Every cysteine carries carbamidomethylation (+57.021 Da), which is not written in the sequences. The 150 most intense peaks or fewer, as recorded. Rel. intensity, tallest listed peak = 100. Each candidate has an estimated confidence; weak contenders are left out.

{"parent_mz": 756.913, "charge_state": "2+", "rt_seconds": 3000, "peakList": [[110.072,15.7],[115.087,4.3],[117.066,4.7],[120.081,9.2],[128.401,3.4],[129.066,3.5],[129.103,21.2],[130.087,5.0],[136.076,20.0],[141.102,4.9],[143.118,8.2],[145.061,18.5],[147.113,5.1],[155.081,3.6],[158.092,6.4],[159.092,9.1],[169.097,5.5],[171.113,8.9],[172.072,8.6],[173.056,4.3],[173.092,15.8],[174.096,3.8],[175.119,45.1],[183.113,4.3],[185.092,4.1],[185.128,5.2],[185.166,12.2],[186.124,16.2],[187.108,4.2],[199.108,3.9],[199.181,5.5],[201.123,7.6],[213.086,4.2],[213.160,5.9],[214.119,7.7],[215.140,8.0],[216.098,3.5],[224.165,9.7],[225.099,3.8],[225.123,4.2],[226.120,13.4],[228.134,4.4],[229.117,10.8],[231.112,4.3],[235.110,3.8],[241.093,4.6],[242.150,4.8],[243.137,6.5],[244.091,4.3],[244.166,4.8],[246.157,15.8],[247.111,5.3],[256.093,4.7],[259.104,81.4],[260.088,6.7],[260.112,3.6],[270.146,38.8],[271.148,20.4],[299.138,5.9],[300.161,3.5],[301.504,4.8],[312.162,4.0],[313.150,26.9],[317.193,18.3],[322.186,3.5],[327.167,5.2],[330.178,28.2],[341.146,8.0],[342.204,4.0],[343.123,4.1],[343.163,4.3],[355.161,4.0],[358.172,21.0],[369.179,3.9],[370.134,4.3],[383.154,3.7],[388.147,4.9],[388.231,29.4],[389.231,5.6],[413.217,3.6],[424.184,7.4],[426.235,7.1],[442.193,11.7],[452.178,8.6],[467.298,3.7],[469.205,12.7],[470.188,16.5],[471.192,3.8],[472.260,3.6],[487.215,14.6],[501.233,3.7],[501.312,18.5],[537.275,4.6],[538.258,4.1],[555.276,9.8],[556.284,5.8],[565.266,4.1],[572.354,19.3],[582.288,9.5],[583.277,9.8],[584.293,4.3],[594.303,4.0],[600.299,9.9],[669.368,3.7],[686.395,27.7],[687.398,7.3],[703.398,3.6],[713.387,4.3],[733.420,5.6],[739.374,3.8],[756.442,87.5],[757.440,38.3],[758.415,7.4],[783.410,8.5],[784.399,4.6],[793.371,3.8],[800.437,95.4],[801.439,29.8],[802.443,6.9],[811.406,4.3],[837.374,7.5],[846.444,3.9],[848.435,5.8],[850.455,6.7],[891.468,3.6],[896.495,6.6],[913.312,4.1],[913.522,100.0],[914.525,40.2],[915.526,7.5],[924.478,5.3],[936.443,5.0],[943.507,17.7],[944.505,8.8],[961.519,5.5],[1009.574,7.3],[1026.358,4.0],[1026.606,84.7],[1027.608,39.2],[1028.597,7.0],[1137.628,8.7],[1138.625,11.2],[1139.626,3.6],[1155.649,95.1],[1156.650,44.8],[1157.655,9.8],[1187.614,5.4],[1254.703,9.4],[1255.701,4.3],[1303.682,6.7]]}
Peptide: SGNVELLNNALAAAR (0.99)
Molecular formula: C63H109N21O22 | Calculated mass: 1511.8056 Da | Explained intensity: 59% | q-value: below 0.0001 | Neutral mass: 1511.811 Da | Order taken from the database: S1-G2
Assignments: y9 (913.52) | y8 (800.44) | y11 (1155.65) | y10 (1026.61) | b3 (259.10) | y1 (175.12) | y11 13C (1156.65) | y9 13C (914.53) | y10 13C (1027.61) | y8 13C (801.44) | y4 (388.23) | a4 (330.18) | y7 (686.40) | b4 (358.17) | y6 (572.35) | y5 (501.31) | b2 (145.06) | y3 (317.19) | b5-NH3 (470.19) | internal NV-CO (186.12) | y2 (246.16) | b5 (487.22) | b5-H2O (469.21) | y11-NH3 (1138.63) | internal VE (229.12) | b6 (600.30) | y11 13C2 (1157.66) | b6-NH3 (583.28) | b6-H2O (582.29) | y11-H2O (1137.63) | internal GN (172.07) | y8-NH3 (783.41) | b4-NH3 (341.15) | internal NV (214.12) | internal VE-CO (201.12) | y9 13C2 (915.53) | y7 13C (687.40) | y10-NH3 (1009.57) | y8 13C2 (802.44) | y9-NH3 (896.50) | y1-NH3 (158.09) | y4 13C (389.23) | internal AL (185.13) | a2 (117.07) | b3-H2O (241.09) | internal LN (228.13) | a3 (231.11) | b7 (713.39) | internal NVE (343.16) | internal VEL (342.20) | b5-NH3 13C (471.19) | y7-NH3 (669.37) | internal LNNA (413.22) | y11-NH3 13C (1139.63)

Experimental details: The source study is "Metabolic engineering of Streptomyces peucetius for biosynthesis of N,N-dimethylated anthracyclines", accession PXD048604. In terms of species, the sample is from Streptomyces peucetius subsp. caesius. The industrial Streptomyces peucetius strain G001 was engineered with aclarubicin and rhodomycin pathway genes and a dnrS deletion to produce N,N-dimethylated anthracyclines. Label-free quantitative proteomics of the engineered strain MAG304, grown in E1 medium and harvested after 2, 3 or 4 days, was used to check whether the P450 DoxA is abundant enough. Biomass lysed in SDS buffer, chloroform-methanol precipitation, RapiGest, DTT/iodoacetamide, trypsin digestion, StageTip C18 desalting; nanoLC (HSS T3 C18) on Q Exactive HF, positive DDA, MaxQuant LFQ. Digestion of the proteins employed trypsin. Spectra were recorded on Q Exactive HF using HCD fragmentation.